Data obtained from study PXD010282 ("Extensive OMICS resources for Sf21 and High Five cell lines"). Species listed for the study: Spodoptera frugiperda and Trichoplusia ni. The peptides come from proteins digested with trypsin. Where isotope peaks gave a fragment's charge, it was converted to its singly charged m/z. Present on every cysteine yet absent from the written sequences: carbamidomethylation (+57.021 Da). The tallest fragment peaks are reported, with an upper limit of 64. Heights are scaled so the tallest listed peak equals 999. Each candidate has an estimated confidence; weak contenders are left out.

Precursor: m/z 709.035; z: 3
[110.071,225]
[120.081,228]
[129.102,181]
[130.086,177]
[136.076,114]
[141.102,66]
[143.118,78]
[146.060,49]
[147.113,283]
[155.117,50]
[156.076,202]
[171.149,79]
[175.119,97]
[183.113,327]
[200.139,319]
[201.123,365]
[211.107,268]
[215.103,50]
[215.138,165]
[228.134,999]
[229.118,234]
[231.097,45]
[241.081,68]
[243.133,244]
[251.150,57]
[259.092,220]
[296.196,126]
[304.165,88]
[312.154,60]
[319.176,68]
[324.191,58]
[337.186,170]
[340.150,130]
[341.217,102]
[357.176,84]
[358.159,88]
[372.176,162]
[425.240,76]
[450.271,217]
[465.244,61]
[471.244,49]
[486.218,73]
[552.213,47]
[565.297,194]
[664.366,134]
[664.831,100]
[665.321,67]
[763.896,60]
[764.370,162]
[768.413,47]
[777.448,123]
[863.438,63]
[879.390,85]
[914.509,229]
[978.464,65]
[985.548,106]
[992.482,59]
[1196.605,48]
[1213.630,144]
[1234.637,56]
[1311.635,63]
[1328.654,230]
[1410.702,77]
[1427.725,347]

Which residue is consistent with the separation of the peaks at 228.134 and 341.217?
The gap equals 113.083 and corresponds to leucine or isoleucine (L/I), which has a residue mass of 113.084.

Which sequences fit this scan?
* INLEEVVDNNAHLVDLW(kyn)K (90%)

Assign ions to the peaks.
- 147.113: y1
- 337.186: y2
- 450.271: y3
- 565.297: y4
- 664.366: y5
- 777.448: y6
- 914.509: y7
- 985.548: y8
- 1213.630: y10
- 1328.654: y11
- 664.831: y11²⁺
- 1427.725: y12
- 763.896: y13²⁺
- 228.134: b2
- 341.217: b3
- 129.102: y1-H2O
- 130.086: y1-NH3
- 319.176: y2-H2O
- 1196.605: y10-NH3
- 1311.635: y11-NH3
- 1410.702: y12-NH3
- 211.107: b2-NH3
- 324.191: b3-NH3
- 200.139: a2
- 201.123: internal EV-CO
- 215.103: internal VD
- 215.138: internal LE-CO
- 229.118: internal EV
- 231.097: internal EE-CO
- 241.081: internal EE-H2O
- 243.133: internal LE
- 251.150: internal HL
- 259.092: internal EE
- 304.165: internal LW(kyn)
- 340.150: internal EEV-H2O
- 357.176: internal NLE
- 358.159: internal EEV
- 372.176: internal LEE
- 465.244: internal HLVD
- 471.244: internal LEEV
- 486.218: internal NLEE
- 110.071: H immonium

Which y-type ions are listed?
y1, y2, y3, y4, y5, y6, y7, y8, y10, y11, y12 and y13.

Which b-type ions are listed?
b2 and b3.